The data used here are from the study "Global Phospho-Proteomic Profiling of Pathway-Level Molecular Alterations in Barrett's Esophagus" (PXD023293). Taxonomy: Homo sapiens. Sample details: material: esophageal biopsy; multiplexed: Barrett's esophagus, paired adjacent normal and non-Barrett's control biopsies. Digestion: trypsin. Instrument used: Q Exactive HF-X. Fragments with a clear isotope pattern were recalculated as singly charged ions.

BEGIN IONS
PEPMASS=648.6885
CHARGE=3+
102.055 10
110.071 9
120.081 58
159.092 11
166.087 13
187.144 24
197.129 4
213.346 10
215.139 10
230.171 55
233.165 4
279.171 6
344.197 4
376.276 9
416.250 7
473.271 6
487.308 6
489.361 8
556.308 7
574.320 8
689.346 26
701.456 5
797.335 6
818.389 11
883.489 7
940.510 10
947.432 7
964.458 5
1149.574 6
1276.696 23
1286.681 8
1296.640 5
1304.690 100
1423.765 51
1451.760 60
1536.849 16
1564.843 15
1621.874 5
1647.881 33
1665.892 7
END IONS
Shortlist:
  [TMT6plex]-WGTDEEK[TMT6plex]FITIF (confidence 99%)
Precursor mass error: -0.5 ppm
Matched intensity: 86%
Bond coverage: 11 of 11
Source protein: Annexin A5 (ANXA5, P08758)
Protein positions: 187-198
Taxon: Homo sapiens
Observed mass: 1943.044 Da
Order not shown by the fragments: none
Peaks accounted for: y1 +F (166.087), y2 +I (279.171), b1 +[TMT6plex]-W (416.250), b2 +G (473.271), b3 +T (574.320), b4 +D (689.346), b5 +E (818.389), b6 +E (947.432), b7 +K[TMT6plex] (1304.690), b8 +F (1451.760), b9 +I (1564.843), b10 +T (1665.892), b3-H2O (556.308), b7-H2O (1286.681), b10-H2O (1647.881), a7 (1276.696), a8 (1423.765), a9 (1536.849), internal IT-CO (187.144), internal IT-H2O (197.129), internal IT (215.139), internal EK[TMT6plex] (487.308), immonium E (102.055), immonium F (120.081), immonium W (159.092), whole tag (230.171)